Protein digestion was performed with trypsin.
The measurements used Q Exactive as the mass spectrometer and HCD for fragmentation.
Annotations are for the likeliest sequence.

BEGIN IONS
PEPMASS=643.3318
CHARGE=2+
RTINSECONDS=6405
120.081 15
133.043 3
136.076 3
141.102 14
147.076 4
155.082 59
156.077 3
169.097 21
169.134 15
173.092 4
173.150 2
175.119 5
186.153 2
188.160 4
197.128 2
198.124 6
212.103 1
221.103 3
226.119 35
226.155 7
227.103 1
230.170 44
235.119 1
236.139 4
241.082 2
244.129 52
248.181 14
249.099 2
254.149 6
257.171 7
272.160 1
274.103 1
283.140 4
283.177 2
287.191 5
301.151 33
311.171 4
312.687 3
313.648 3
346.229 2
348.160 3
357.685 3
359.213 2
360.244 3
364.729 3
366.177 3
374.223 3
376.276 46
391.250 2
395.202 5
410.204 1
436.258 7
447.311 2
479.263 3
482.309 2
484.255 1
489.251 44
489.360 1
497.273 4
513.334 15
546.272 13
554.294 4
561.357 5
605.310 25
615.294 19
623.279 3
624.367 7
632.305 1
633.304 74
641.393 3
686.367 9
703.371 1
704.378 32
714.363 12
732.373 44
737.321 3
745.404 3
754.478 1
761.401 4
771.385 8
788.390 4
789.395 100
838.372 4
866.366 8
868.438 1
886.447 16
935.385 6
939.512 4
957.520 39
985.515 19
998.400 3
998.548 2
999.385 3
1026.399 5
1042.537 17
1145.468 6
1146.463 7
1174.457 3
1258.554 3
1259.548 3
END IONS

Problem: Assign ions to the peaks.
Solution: y2 +AG = 147.076; y3 +P = 244.129; y4 +G = 301.151; y6 +PV = 497.273; y7 +G = 554.294; b1 +[TMT6plex]-G = 287.191; b2 +S = 374.223; b3 +D = 489.251; b4 +G = 546.272; b5 +S = 633.304; b6 +V = 732.373; b7 +G = 789.395; b8 +P = 886.447; b9 +V = 985.515; b10 +G = 1042.537; y3-H2O = 226.119; y4-H2O = 283.140; b5-H2O = 615.294; b6-H2O = 714.363; b7-H2O = 771.385; b8-H2O = 868.438; a2 = 346.229; a5 = 605.310; a6 = 704.378; a7 = 761.401; a9 = 957.520; int PA-CO = 141.102; int GP = 155.082; int PA = 169.097; int PV-CO = 169.134; int PV = 197.128; int VGP = 254.149; int GPVG = 311.171; tag ion = 230.170

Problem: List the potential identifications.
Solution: [TMT6plex]-GSDGSVGPVGPAG (firm, 99%)